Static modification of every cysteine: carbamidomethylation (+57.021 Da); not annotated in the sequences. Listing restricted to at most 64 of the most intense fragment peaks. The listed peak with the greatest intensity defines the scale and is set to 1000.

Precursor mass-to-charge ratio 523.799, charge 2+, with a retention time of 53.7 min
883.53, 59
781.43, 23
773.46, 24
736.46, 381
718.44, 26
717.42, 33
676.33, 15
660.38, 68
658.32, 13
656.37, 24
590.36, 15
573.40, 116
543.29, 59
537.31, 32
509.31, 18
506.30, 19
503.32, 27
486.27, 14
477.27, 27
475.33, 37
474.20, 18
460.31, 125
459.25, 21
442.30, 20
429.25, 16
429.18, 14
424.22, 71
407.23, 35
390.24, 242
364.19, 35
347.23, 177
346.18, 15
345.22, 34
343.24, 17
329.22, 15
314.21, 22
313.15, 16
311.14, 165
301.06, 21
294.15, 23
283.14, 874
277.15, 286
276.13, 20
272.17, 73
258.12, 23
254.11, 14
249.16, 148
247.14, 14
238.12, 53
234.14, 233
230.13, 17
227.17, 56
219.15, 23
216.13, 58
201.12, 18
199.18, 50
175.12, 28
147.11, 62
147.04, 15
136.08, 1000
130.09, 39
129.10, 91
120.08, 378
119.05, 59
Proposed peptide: YFYLLISK
P(correct): 99%
Formula: C54H79N9O12
Explained intensity: 83%
Backbone bonds with an ion: 7 of 7
Annotated peaks: 120.08 (Imm-F) | 129.10 (y1-H2O+) | 130.09 (y1-NH3+) | 136.08 (Imm-Y) | 147.11 (y1+) | 199.18 (int. LL-CO) | 201.12 (int. IS) | 216.13 (y2-H2O+) | 227.17 (int. LL) | 234.14 (y2+) | 249.16 (int. YL-CO) | 277.15 (int. YL) | 283.14 (a2+) | 311.14 (b2+) | 314.21 (int. LIS) | 329.22 (y3-H2O+) | 347.23 (y3+) | 390.24 (int. YLL) | 424.22 (int. FYL) | 442.30 (y4-H2O+) | 460.31 (y4+) | 474.20 (b3+) | 503.32 (int. YLLI) | 537.31 (int. FYLL) | 573.40 (y5+) | 736.46 (y6+) | 883.53 (y7+)

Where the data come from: The specimen is from Homo sapiens. The fragmentation method was HCD.